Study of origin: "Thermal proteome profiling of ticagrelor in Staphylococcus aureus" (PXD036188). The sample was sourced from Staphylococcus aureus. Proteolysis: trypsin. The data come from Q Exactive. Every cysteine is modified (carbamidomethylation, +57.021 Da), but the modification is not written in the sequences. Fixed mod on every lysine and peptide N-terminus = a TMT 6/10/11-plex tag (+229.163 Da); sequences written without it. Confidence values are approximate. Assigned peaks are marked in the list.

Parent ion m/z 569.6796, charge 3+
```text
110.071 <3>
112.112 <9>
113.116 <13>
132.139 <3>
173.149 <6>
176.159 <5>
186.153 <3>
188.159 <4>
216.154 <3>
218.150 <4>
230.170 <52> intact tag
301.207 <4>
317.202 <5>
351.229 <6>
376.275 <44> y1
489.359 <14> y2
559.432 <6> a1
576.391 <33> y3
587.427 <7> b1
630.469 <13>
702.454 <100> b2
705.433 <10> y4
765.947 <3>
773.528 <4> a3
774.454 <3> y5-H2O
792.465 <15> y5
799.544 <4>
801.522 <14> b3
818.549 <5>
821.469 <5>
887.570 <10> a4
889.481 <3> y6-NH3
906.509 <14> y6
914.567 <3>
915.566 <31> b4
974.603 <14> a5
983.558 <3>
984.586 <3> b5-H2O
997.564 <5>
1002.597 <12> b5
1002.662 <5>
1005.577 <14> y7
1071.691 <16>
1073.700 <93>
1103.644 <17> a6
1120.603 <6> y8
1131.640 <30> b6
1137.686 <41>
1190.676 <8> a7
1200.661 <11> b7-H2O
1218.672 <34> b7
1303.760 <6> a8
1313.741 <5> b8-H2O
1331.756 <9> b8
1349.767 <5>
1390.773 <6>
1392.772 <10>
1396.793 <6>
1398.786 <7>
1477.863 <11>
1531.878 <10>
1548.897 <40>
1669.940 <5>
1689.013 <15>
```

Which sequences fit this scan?
KDVNSESIK, probability 0.99

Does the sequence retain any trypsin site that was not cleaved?
Missed sites: 1, after K1.

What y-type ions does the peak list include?
y1, y2, y3, y4, y5, y6, y7 and y8.

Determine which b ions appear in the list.
b1, b2, b3, b4, b5, b6, b7 and b8.

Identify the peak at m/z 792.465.
The peak at m/z 792.465 belongs to y5, i.e. the last 5 residues (SESIK), charge 1+.